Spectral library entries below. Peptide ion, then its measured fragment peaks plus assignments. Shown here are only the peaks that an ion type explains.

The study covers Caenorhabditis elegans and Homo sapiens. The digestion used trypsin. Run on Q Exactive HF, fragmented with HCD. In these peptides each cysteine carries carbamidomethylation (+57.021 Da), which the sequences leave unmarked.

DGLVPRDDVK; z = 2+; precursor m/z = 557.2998
84.081 : 17% "imm K-NH3"
86.097 : 82% "imm L/I"
101.108 : 4% "imm K"
129.103 : 43% "y1-H2O"
130.087 : 33% "y1-NH3"
143.118 : 3% "internal-GL-CO"
145.061 : 5% "a2"
147.113 : 70% "y1"
171.112 : 5% "internal-GL"
173.056 : 12% "b2"
228.171 : 9% "y2-H2O"
246.181 : 80% "y2"
254.161 : 4% "internal-PR"
258.145 : 32% "a3"
286.140 : 74% "b3"
361.212 : 3% "y3"
365.196 : 6% "y6++"
414.732 : 7% "y7++"
484.218 : 18% "internal-PRDD"
499.785 : 12% "y9++"
583.282 : 13% "internal-PRDDV"
711.376 : 11% "y6-H2O"
712.366 : 8% "y6-NH3"
729.389 : 100% "y6"
753.391 : 31% "b7"
828.460 : 24% "y7"
868.418 : 91% "b8"
Conf.: 0.99

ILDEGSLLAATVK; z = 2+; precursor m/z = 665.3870
102.055 : 10% "imm E"
129.103 : 21% "y1-H2O"
130.087 : 18% "y1-NH3"
147.113 : 38% "y1"
173.129 : 17% "internal-SL-CO"
199.181 : 100% "a2"
201.124 : 21% "internal-SL"
227.175 : 27% "b2"
229.118 : 18% "internal-LD"
342.203 : 16% "b3"
347.228 : 30% "y3"
418.265 : 13% "y4"
489.303 : 16% "y5"
602.389 : 14% "y6"
859.527 : 23% "y9"
988.562 : 11% "y10"
1103.595 : 39% "y11"
Conf.: 0.99

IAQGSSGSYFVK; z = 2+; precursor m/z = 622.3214
86.097 : 70% "imm L/I"
101.072 : 46% "imm Q"
120.081 : 15% "imm F"
129.103 : 26% "y1-H2O"
130.087 : 18% "y1-NH3"
136.076 : 100% "imm Y"
147.113 : 34% "y1"
157.134 : 23% "a2"
185.129 : 14% "b2"
246.181 : 9% "y2"
393.250 : 9% "y3"
521.258 : 16% "y10-H2O++"
700.367 : 9% "y6"
931.454 : 23% "y9"
1042.491 : 9% "y10-NH3"
Conf.: 0.99

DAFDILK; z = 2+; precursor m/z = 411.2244
84.081 : 11% "imm K-NH3"
86.097 : 62% "imm L/I"
88.040 : 12% "a1"
120.081 : 44% "imm F"
129.102 : 17% "y1-H2O"
130.086 : 14% "y1-NH3"
147.113 : 31% "y1"
159.077 : 100% "a2"
169.062 : 3% "b2-H2O"
187.072 : 22% "b2"
201.124 : 6% "internal-DI-CO"
229.119 : 8% "internal-DI"
235.109 : 3% "internal-FD-CO"
242.186 : 4% "y2-H2O"
260.197 : 29% "y2"
263.102 : 14% "internal-FD"
334.140 : 4% "b3"
373.281 : 11% "y3"
376.187 : 18% "internal-FDI"
488.309 : 17% "y4"
635.378 : 18% "y5"
Conf.: 0.99

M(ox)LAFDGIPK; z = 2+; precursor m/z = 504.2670
70.066 : 21% "imm P"
84.081 : 15% "imm K-NH3"
86.097 : 90% "imm L/I"
120.081 : 26% "imm F"
129.103 : 30% "y1-H2O"
130.086 : 10% "y1-NH3"
143.118 : 23% "internal-GI-CO"
147.113 : 22% "y1"
171.113 : 10% "internal-GI"
197.128 : 7% "b2-CH4SO"
226.156 : 15% "y2-H2O"
233.132 : 56% "a2"
244.166 : 100% "y2"
261.128 : 18% "b2"
320.124 : 6% "internal-FDG"
332.163 : 9% "b3"
391.160 : 8% "internal-AFDG"
414.272 : 6% "y4"
747.405 : 8% "y7"
Conf.: 0.99